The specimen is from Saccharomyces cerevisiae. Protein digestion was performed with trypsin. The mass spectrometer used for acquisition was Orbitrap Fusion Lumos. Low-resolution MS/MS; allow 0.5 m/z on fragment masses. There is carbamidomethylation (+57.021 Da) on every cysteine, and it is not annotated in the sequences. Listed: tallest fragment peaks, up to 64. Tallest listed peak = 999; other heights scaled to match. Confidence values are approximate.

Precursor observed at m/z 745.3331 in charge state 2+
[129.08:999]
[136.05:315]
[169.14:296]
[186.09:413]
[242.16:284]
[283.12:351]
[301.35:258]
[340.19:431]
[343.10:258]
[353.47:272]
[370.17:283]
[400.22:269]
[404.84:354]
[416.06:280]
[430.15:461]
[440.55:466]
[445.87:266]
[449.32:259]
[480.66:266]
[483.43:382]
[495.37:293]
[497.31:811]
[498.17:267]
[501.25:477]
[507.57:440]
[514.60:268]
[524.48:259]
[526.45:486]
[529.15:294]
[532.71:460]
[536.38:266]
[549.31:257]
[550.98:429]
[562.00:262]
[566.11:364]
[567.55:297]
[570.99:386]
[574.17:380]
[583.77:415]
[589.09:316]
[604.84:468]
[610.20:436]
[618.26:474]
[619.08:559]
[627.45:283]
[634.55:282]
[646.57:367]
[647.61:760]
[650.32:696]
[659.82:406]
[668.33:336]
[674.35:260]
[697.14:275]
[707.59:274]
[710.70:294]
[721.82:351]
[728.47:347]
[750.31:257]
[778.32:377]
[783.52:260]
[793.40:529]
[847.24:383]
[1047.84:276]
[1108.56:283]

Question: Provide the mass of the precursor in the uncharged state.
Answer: The m/z less the proton mass (1.00728), all multiplied by 2, is 1488.652 Da.

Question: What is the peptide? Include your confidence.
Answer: GKDSIINS(+79.97)PVS(+79.97)GR [0.99]

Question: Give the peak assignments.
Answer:
m/z 495.37: y_8^2+
m/z 186.09: b_2 +GK
m/z 501.25: b_5 +DSI
m/z 728.47: b_7 +IN
m/z 400.22: y_4-H3PO4
m/z 778.32: y_7-H3PO4
m/z 169.14: b_2-NH3
m/z 283.12: b_3-H2O
m/z 370.17: b_4-H2O
m/z 301.35: b_3 or y_3-H3PO4
m/z 497.31: y_5-H3PO4 or b_10-H3PO4^2+

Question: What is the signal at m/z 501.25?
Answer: You are looking at b_5 at m/z 501.25, which corresponds to the first 5 residues (GKDSI), charge 1+.

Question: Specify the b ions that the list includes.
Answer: b2, b5 and b7.

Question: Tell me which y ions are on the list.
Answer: y8.

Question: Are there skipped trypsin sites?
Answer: 1 left uncut: after K2.